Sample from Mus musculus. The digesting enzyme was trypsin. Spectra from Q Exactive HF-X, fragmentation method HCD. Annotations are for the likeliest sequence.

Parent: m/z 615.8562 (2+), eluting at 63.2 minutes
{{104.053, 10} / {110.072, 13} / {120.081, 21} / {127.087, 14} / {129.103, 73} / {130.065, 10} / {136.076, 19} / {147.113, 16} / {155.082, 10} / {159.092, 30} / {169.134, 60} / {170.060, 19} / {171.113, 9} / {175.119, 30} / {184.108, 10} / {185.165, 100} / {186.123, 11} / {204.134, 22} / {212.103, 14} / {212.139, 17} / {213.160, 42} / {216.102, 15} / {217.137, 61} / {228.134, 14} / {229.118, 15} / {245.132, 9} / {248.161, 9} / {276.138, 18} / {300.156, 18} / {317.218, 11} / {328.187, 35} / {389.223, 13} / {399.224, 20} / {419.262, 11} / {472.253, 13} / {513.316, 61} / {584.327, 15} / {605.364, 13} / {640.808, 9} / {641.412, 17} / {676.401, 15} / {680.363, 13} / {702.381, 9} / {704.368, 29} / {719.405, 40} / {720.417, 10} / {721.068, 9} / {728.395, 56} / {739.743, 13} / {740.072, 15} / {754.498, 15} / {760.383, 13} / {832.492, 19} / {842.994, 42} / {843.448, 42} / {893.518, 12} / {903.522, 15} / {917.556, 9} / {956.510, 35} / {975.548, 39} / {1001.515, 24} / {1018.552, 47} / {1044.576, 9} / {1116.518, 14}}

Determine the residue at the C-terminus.
Lysine (K).

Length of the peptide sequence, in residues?
Length: 11 residues.

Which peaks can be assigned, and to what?
147.113 → y1
248.161 → y2
419.262 → y3
605.364 → y5
719.405 → y6
832.492 → y7
903.522 → y8
1018.552 → y9
213.160 → b2
328.187 → b3
399.224 → b4
129.103 → y1-H2O
702.381 → y6-NH3
185.165 → a2
300.156 → int LDA
472.253 → int NSVK[Carbamyl]

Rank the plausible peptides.
VLDALNSVK[Carbamyl]TK [90%]